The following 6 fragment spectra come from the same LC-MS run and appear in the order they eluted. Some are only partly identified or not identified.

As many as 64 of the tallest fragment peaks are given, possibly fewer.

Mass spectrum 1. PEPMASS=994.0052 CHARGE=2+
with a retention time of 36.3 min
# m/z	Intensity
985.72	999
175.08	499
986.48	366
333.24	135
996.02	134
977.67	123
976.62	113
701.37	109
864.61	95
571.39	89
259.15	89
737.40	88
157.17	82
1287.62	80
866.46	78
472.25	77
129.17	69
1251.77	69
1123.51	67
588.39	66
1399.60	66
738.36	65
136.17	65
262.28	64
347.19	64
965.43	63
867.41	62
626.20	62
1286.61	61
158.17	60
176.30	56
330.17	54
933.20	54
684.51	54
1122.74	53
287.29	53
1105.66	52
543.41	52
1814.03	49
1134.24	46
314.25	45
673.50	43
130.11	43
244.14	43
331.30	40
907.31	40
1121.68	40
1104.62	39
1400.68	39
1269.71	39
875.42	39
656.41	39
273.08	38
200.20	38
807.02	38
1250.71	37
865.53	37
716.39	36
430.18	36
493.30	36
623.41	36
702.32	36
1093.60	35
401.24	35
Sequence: unknown

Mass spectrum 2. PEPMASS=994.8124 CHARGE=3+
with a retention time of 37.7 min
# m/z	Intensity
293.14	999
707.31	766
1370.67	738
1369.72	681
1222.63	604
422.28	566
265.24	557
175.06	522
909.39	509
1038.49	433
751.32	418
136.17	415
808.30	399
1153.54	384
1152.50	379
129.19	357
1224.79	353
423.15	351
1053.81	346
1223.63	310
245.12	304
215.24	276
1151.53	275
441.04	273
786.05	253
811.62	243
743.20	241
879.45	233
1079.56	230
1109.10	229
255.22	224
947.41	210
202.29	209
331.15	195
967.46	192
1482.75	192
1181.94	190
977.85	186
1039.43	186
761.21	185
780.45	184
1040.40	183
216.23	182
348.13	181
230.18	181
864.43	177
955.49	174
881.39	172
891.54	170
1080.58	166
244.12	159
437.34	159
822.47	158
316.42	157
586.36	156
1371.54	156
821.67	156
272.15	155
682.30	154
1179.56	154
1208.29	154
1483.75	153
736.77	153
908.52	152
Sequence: YEEVSKQNKE(me)NHIFALESDSGGFSPR (prob. 55%); else YEEVSKQNK(me)ENHIFALESDSGGFSPR (prob. 25%); else YEEVSK(me)QNKENHIFALESDSGGFSPR (prob. 5%)
The fragments leave the site open.
Matched peaks, assuming the first: 175.06 (y1 +R); 272.15 (y2 +P); 707.31 (y7); 822.47 (y8 +D); 909.39 (y9 +S); 1038.49 (y10 +E); 1151.53 (y11 +L); 1222.63 (y12 +A); 1369.72 (y13 +F); 821.67 (y22 3+); 293.14 (b2 +YE); 422.28 (b3 +E); 864.43 (b7); 682.30 (b11 2+); 751.32 (b12 2+ +H); 881.39 (b14 2+ +IF); 1181.94 (b20 2+); 255.22 (y2-NH3); 265.24 (a2); 1482.75 (y14 or b12-H2O); 136.17 (Imm-Y); 1039.43 (y10 13C); 1223.63 (y12 13C)

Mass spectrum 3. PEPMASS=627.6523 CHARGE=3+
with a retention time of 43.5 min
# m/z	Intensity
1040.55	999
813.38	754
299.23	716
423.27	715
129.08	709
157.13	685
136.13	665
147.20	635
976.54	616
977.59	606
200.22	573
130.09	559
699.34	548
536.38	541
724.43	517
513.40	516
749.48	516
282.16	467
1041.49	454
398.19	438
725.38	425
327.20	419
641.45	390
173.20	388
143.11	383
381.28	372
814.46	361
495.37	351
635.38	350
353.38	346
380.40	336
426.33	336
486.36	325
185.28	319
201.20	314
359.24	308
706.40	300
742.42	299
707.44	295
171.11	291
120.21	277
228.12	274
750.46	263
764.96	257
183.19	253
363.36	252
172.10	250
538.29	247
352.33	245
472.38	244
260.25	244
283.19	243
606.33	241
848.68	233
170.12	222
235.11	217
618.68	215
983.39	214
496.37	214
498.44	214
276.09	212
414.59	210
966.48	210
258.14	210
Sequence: no reliable match

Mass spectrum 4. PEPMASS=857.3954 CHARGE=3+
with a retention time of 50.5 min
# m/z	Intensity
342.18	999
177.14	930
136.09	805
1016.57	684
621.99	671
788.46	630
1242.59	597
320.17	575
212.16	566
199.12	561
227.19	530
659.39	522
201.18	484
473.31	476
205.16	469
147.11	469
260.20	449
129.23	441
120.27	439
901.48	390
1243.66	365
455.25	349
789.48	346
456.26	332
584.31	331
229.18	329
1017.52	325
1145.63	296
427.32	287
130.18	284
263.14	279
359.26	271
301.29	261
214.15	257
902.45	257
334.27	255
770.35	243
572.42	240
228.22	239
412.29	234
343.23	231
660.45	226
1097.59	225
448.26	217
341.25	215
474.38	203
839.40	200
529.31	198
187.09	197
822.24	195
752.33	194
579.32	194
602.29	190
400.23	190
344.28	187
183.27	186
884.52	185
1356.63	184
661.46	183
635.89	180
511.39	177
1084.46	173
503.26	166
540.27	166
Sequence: no confident match

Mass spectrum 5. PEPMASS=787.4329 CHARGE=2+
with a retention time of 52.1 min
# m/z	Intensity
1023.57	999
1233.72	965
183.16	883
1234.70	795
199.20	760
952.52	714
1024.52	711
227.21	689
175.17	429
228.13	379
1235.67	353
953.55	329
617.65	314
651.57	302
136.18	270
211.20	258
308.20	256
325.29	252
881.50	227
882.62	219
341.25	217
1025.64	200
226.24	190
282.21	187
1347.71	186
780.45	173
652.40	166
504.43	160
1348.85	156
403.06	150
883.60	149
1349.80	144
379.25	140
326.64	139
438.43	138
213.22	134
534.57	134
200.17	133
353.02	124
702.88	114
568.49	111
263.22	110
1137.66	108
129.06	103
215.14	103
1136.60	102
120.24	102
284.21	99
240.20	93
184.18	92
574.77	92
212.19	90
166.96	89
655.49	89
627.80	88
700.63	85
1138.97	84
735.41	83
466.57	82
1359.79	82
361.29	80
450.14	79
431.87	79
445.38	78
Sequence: no reliable match

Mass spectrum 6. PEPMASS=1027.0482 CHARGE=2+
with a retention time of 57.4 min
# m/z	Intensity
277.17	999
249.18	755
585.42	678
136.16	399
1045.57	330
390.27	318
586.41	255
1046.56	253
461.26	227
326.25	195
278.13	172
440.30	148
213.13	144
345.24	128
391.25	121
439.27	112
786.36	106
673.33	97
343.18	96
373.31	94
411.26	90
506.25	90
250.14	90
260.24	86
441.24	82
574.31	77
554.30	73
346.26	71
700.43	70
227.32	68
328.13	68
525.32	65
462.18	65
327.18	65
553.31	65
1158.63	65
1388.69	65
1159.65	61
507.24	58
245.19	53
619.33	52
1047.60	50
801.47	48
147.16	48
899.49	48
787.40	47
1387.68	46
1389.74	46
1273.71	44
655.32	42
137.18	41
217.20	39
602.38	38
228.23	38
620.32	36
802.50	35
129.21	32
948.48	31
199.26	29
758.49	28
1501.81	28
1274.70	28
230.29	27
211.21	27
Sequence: no peptide assigned

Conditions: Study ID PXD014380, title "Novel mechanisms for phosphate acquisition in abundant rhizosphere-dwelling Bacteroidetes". Origin (species): Flavobacterium sp. 316. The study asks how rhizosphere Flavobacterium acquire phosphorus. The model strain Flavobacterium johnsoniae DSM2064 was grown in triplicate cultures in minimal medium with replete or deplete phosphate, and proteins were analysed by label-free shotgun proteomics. Sample conditions: strain: DSM2064 (UW101); treatment: phosphate replete; dose: 1.4 mM KH2PO4; medium: Minimal A medium with glucose. The peptides come from proteins digested with trypsin. Instrument = Orbitrap Fusion ETD. MS2 resolution: low (0.5 m/z tolerance).